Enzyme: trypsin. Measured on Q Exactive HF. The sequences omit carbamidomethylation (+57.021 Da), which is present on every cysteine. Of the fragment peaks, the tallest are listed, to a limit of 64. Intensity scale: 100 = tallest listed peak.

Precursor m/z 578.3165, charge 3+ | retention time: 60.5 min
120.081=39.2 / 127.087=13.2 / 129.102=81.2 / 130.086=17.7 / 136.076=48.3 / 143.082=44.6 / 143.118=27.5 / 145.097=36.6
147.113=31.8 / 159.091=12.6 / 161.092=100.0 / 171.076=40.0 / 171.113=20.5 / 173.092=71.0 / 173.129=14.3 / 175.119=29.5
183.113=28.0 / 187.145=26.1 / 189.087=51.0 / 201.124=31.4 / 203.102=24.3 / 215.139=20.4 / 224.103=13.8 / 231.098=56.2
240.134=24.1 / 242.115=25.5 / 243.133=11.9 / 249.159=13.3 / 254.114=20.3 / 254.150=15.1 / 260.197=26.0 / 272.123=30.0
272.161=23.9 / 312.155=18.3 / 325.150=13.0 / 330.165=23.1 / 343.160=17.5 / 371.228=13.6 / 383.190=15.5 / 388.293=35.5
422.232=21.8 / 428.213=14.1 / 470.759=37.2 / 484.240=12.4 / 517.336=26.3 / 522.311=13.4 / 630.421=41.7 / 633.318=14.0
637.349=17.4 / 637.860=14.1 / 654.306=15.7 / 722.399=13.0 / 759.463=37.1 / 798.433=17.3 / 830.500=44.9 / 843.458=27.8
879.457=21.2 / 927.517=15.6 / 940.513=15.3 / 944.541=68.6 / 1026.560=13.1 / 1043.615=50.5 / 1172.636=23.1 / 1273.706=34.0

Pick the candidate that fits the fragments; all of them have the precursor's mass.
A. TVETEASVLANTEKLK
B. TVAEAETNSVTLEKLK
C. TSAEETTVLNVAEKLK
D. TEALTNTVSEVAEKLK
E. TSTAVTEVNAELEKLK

TSTAVTEVNAELEKLK, candidate E.

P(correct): 0.99
Identified fragments:
129.102 y(1)-H2O
130.086 y(1)-NH3
143.118 AV-CO internal
145.097 TA-CO internal
147.113 y(1)
161.092 a(2)
171.076 b(2)-H2O
171.113 AV internal
173.092 TA internal
173.129 VT-CO internal
183.113 VT-H2O internal
189.087 b(2)
201.124 VT internal
203.102 TE-CO internal
215.139 EL-CO internal
231.098 TE internal
243.133 EL internal
254.150 TAV-H2O internal
260.197 y(2)
272.123 b(3)-H2O
272.161 TAV internal
312.155 VTE-H2O internal
330.165 VTE internal
343.160 b(4)-H2O
371.228 y(6)-H2O^2
388.293 y(3)
428.213 NAEL internal
517.336 y(4)
522.311 y(9)^2
630.421 y(5)
637.349 y(11)^2
722.399 y(13)^2
759.463 y(6)
830.500 y(7)
927.517 y(8)-NH3
944.541 y(8)
1043.615 y(9)
1273.706 y(11)